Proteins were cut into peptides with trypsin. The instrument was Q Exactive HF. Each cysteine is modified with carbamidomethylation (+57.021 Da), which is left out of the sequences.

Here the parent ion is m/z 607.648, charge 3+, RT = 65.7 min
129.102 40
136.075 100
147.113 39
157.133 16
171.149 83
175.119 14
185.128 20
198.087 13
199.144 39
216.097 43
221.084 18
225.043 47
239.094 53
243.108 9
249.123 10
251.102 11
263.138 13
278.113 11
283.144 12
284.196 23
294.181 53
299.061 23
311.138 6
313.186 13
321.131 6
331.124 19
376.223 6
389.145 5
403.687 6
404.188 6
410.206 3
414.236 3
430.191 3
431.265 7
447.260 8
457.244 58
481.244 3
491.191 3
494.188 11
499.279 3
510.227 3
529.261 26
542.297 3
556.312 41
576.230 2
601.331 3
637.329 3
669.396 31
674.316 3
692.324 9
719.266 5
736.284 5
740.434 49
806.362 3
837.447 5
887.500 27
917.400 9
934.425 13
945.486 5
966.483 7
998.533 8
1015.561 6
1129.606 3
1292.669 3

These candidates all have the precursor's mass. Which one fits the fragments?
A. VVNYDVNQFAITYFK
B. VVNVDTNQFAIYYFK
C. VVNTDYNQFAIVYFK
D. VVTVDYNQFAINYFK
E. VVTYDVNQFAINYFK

Final answer: C, VVNTDYNQFAIVYFK.

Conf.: 0.99
Fragment annotation:
ion	m/z
y1	147.11
y2	294.18
y3	457.24
y4	556.31
y5	669.40
y6	740.43
y7	887.50
y8	1015.56
y9	1129.61
y10	1292.67
b2	199.14
b3	313.19
b4	414.24
b5	529.26
b6	692.32
b7	806.36
b8	934.43
y1-H2O	129.10
y8-NH3	998.53
b6-H2O	674.32
b8-NH3	917.40
a2	171.15
AI-CO internal	157.13
AI internal	185.13
NT-H2O internal	198.09
NT internal	216.10
NQ internal	243.11
VY internal	263.14
YN internal	278.11
YF-CO internal	283.14
AIV internal	284.20
YF internal	311.14
NTD internal	331.12
IVY internal	376.22
VYF internal	410.21
VNTD internal	430.19
FAIV internal	431.27
AIVY internal	447.26
NTDY internal	494.19
imm Y	136.08